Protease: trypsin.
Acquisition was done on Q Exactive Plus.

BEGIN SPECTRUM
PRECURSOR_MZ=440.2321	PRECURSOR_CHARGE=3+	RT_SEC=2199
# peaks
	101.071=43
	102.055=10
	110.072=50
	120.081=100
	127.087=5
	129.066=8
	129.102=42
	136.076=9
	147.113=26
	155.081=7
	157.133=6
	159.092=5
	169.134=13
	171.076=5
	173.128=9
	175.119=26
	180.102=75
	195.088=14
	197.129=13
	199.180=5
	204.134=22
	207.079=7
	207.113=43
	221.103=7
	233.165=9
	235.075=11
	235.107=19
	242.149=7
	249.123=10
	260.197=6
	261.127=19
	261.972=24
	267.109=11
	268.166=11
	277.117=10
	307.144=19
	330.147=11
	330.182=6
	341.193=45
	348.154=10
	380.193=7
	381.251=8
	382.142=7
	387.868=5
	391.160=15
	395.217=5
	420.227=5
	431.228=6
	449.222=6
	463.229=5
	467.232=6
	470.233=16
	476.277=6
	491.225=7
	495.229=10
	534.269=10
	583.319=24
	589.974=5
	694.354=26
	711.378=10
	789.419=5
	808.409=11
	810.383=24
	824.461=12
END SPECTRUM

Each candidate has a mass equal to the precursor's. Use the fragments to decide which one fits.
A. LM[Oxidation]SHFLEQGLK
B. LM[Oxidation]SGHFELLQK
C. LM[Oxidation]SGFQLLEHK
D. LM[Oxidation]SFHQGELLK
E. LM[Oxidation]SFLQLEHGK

The answer is E. b and y ions that find a matching peak: 4 for A, 3 for B, 4 for C, 6 for D and 9 for E.

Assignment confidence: 0.99
Peak labels:
  101.071 Q immonium
  102.055 E immonium
  110.072 H immonium
  120.081 F immonium
  129.102 y1-H2O
  147.113 y1
  197.129 b2-CH4SO
  204.134 y2
  261.127 b2
  330.147 b3-H2O
  341.193 y3
  380.193 internal LEH
  382.142 internal M[Oxidation]SF
  431.228 b4-CH4SO
  467.232 a4
  470.233 y4
  495.229 b4
  583.319 y5
  694.354 y6-NH3
  711.378 y6
  824.461 y7